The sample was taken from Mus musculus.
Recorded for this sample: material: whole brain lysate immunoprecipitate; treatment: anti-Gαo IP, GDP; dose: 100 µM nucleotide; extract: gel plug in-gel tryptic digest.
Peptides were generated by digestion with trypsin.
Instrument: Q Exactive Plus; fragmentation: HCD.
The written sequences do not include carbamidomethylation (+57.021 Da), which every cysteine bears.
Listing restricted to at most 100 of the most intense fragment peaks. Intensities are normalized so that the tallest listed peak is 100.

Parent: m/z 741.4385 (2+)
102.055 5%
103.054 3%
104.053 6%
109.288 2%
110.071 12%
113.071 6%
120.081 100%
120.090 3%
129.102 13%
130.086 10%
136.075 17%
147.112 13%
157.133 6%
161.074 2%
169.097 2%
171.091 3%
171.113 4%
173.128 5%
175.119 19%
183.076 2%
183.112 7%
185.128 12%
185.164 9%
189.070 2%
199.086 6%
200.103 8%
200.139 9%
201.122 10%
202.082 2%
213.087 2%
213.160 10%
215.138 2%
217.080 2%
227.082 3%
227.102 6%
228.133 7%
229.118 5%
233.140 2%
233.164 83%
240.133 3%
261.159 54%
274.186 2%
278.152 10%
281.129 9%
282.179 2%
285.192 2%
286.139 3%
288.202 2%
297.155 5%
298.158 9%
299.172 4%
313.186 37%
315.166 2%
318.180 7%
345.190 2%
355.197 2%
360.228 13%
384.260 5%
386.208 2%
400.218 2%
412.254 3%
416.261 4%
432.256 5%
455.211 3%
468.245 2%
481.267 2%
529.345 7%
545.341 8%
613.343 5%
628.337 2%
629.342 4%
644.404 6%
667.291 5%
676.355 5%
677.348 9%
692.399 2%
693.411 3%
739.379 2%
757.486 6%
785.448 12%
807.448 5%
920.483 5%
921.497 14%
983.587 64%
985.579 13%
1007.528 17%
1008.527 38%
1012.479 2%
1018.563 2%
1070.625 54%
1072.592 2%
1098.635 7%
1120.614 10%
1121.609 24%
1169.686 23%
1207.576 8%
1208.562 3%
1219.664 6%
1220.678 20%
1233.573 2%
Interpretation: LAQVSPELVLASVR - confident, 99%
PTMs: none; Chemical formula: C66H116N18O20; Theoretical neutral mass: 1480.8613 Da; Matched intensity: 27%; Bonds covered: 10 of 13; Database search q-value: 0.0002; From protein: Exportin-T (Xpot, Q9CRT8); Residues: 416-429; Protein's organism: Mus musculus; Order not fixed by the main ion series: L1-A2, P6-E7, A11-S12
Identified fragments: y1 at 175.119, y2 at 274.186, y4 at 432.256, y5 at 545.341, y6 at 644.404, y7 at 757.486, y9 at 983.587, y10 at 1070.625, y11 at 1169.686, b2 at 185.128, b3 at 313.186, b4 at 412.254, a2 at 157.133, a3 at 285.192, a4 at 384.260, int QVS-H2O at 297.155, int AQV at 299.172, int QVS at 315.166, immonium E at 102.055